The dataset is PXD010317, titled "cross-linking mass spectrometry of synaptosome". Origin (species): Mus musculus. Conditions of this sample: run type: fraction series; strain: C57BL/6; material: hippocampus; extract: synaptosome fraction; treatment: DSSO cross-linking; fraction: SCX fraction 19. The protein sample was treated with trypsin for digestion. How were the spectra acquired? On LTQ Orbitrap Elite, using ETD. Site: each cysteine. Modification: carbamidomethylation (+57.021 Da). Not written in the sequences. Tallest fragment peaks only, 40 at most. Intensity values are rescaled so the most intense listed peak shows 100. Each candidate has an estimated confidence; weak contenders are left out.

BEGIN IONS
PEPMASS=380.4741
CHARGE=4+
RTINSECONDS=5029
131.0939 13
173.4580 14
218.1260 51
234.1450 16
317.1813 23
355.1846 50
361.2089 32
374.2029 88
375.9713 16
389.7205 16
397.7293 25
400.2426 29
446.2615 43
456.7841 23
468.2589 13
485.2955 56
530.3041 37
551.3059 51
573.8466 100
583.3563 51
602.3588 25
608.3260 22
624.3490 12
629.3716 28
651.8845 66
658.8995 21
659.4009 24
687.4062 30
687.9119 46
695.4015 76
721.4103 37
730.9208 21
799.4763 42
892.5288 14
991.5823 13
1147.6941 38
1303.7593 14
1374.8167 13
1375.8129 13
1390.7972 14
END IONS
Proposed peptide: EGIGRVIGLGVPHSK
Confidence: 99%
Modified residues: none
Chemical formula: C67H115N21O19
Monoisotopic mass: 1517.8678 Da
Precursor error: -0.3 ppm
Share of listed intensity explained: 91%
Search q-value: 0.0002
From protein: Mitochondrial outer membrane protein SLC25A46 (Slc25a46, Q9CQS4)
Residues: 242-256
Peak labels: 131.0939 is z1 | 218.1260 is z2 | 234.1450 is y2 | 317.1813 is c3 | 355.1846 is z3 | 361.2089 is z7++ | 374.2029 is c4 | 389.7205 is z8++ | 400.2426 is c8++ | 446.2615 is z9++ | 456.7841 is c9++ | 468.2589 is y4 | 485.2955 is c10++ | 530.3041 is c5 | 551.3059 is z5 | 573.8466 is z11++ | 583.3563 is c12++ | 602.3588 is z12++ | 608.3260 is z6 | 624.3490 is y6 | 629.3716 is c6 | 651.8845 is c13++ | 658.8995 is z13++ | 659.4009 is z13++ 13C | 687.4062 is z14++ | 687.9119 is z14++ 13C | 695.4015 is c14++ | 721.4103 is z7 | 799.4763 is c8 | 892.5288 is z9+H | 1147.6941 is z11+H | 1374.8167 is z14+H | 1375.8129 is z14+H 13C